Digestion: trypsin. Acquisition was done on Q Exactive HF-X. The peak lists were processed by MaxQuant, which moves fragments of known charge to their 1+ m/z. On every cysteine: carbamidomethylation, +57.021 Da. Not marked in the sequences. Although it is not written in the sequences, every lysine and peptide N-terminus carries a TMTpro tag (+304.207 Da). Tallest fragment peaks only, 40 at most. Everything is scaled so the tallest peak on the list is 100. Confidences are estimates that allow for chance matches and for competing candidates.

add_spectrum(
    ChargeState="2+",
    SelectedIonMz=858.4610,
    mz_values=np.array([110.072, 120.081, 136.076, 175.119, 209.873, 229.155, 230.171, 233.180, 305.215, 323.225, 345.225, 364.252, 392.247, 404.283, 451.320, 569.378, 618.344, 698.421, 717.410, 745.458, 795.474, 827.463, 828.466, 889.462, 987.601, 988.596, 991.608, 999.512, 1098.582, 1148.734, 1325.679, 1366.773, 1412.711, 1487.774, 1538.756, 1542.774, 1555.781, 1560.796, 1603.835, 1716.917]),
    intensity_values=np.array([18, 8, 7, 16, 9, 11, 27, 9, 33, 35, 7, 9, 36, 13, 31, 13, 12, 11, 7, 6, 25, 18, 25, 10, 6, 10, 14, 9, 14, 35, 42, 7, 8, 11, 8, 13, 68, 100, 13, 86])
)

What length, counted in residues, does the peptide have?
It has 13 residues.

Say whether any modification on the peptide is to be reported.
No, nothing to report.

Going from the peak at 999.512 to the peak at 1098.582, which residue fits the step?
The difference is 99.070, which corresponds to valine (V), residue mass 99.068.

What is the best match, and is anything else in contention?
SPEVGDEEALRPL
Conf.: very high, 99%
Could also be: none in contention

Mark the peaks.
392.247 [b1] | 305.215 [tag ion] | 827.463 [y7] | 1098.582 [y10] | 569.378 [y5] | 618.344 [b3] | 1487.774 [b11] | 698.421 [y6] | 229.155 [y2] | 889.462 [b6] | 364.252 [a1] | 999.512 [y9] | 717.410 [b4]

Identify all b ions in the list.
b1, b3, b4, b6 and b11.

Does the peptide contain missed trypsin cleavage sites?
Missed sites: 0.